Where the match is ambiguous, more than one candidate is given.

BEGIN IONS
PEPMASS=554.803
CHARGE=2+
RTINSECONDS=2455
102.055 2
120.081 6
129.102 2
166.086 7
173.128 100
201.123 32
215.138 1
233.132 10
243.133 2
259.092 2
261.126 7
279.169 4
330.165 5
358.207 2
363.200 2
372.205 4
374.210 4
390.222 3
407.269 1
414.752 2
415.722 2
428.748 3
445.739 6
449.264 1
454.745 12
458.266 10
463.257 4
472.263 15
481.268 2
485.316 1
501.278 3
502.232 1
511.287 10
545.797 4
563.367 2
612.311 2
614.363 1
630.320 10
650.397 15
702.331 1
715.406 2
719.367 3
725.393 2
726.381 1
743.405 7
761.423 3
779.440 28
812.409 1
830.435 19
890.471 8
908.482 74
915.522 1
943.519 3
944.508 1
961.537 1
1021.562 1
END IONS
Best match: SLEESRKIF
Certainty: confident
Modifications: none | Molecular formula: C49H81N13O16 | Monoisotopic mass: 1107.5924 Da | Cleavages seen: 8 of 8 | Organism: Homo sapiens | Precursor neutral mass: 1107.591 Da | Residues the ladder does not order: none
Assigned peaks:
mz,ion
102.06,Imm-E
120.08,Imm-F
166.09,y1
173.13,a2
201.12,b2
215.14,internal LE-CO
243.13,internal LE
259.09,internal EE
279.17,y2
330.17,b3
390.22,y6++
407.27,y3
415.72,b7++
445.74,y7-H2O++
454.75,y7++
463.26,b8-H2O++
472.26,b8++
485.32,internal SRKI
501.28,internal ESRK
511.29,y8++
545.80,parent-H2O++
563.37,y4
650.40,y5
761.42,y6-H2O
779.44,y6
830.44,b7
890.47,y7-H2O
908.48,y7
915.52,a8
943.52,b8
1021.56,y8

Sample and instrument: The sample analysed here came from Homo sapiens. Peptide fragmentation: HCD.